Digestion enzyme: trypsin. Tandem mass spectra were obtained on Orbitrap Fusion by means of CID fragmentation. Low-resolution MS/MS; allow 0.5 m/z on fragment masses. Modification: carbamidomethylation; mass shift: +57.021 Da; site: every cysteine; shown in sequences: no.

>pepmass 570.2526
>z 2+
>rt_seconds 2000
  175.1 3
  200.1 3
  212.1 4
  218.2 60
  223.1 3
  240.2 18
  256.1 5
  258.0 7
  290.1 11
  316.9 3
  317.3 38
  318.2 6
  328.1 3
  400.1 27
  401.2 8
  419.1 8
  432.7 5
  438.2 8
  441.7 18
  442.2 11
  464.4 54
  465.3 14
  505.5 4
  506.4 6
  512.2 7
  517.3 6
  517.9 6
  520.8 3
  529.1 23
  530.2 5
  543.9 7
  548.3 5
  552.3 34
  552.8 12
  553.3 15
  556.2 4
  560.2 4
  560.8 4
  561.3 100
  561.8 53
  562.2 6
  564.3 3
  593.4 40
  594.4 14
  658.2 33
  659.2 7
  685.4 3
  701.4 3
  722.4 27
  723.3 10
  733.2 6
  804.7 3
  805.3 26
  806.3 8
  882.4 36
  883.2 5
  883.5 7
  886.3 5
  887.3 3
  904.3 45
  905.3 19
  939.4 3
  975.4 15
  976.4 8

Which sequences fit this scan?
EQCEEFVAK
Confidence: 99%

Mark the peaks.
[(200.1, "y2-H2O+"), (218.2, "y2+"), (240.2, "b2-H2O+"), (258.0, "b2+"), (317.3, "y3+"), (400.1, "b3-H2O+"), (441.7, "y7++"), (464.4, "y4+"), (465.3, "y4+ isotope"), (561.3, "precursor-H2O++"), (593.4, "y5+"), (594.4, "y5+ isotope"), (658.2, "b5-H2O+"), (722.4, "y6+"), (723.3, "y6+ isotope"), (805.3, "b6-H2O+"), (882.4, "y7+"), (883.2, "y7+ isotope"), (904.3, "b7-H2O+"), (975.4, "b8-H2O+")]

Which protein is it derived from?
Proteasome subunit beta (AB1Y20_019034, A0AB34JTU4), residues 204 to 212.

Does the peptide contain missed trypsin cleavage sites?
There are none.

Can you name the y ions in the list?
y2, y3, y4, y5, y6 and y7.